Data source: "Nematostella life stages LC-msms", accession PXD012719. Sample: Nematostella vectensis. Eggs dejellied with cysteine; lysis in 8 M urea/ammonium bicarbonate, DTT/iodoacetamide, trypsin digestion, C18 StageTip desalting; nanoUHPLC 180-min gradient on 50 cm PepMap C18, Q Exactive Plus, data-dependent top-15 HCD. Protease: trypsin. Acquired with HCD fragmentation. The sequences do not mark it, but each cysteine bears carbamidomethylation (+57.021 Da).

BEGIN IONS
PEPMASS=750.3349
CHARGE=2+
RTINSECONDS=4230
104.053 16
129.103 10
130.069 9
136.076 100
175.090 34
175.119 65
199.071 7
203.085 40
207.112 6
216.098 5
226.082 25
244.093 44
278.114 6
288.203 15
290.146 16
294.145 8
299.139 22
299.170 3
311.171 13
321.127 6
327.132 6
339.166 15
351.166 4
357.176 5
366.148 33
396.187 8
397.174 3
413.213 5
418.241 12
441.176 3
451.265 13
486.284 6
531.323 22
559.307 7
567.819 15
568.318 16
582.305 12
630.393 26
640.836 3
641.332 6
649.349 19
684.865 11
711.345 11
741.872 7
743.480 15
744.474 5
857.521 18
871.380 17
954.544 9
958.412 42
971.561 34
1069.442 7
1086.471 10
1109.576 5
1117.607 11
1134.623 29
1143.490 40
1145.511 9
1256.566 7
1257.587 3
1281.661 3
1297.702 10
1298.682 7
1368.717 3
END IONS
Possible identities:
1. ENLGQSCEMYIR [99%]
Modified residues: only the fixed ones
Calculated monoisotopic mass: 1498.6544 Da
Precursor mass error: +0.5 ppm
Bonds covered: 10 of 11
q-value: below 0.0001
Protein: Golgi apparatus protein 1 (NEMVEDRAFT_v1g81294, A7RHA9)
Residues: 867-878
Protein's organism: Nematostella vectensis
Neutral mass: 1498.655 Da
Order not shown by the fragments: E1-N2
Labelled peaks:
104.053: immonium M
136.076: immonium Y
175.119: y1
216.098: a2
226.082: b2-H2O
244.093: b2
288.203: y2
299.170: int. LGQ
339.166: b3-H2O
357.176: b3
396.187: b4-H2O
397.174: b4-NH3
413.213: int. NLGQ
451.265: y3
582.305: y4
711.345: y5
871.380: y6
958.412: y7
1069.442: y8-NH3
1086.471: y8
1143.490: y9
1256.566: y10